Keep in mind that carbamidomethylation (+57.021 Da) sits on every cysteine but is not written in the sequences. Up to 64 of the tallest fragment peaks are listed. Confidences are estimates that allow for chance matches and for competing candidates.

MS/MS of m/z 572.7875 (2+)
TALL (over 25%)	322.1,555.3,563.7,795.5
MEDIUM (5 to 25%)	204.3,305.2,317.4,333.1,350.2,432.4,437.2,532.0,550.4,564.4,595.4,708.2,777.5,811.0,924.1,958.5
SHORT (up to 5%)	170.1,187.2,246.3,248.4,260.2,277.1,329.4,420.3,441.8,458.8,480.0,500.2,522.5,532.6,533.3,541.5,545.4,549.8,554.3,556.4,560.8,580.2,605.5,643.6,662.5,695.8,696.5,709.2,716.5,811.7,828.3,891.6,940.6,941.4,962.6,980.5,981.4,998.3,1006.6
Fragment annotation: y2 = 204.3, y3 = 317.4, y4 = 432.4, y5 = 595.4, y6 = 708.2, y7 = 795.5, y8 = 958.5, b2 = 350.2, b3 = 437.2, b4 = 550.4, y7-H2O = 777.5, a2 = 322.1, precursor-H2O^2 = 563.7, y6 13C = 709.2
Potential peptides:
1. WYSIYDLGK | 0.99
Modified residues: none | Precursor error: +0.3 ppm | Intensity explained: 64% | Bond coverage: 7 of 8 | Neutral mass: 1143.560 Da | Residues the ladder does not order: G8-K9

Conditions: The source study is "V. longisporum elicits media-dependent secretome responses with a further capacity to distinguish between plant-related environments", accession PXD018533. The material is from Verticillium longisporum. The digestion used trypsin. The instrument was LTQ Orbitrap Velos, and the fragmentation method was CID. Low-resolution MS/MS; allow 0.5 m/z on fragment masses.